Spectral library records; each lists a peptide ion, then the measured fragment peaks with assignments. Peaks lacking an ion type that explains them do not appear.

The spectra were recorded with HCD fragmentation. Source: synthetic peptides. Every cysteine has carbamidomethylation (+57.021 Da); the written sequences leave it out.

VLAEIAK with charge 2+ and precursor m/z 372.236
picco 129.102: 2 (y1-18)
picco 147.113: 4 (y1)
picco 185.129: 2 (int(LA))
picco 185.165: 65 (a2)
picco 200.139: 2 (y2-18)
picco 201.087: 3 (int(AE))
picco 213.160: 20 (b2)
picco 218.150: 11 (y2)
picco 284.197: 1 (b3)
picco 314.171: 11 (int(LAE))
picco 322.702: 3 (y6^2)
picco 331.234: 9 (y3)
picco 385.208: 5 (int(AEIA))
picco 427.255: 1 (int(LAEI))
picco 442.266: 1 (y4-18)
picco 460.277: 6 (y4)
picco 531.314: 100 (y5)
picco 644.398: 39 (y6)
Confidence: confident, 99%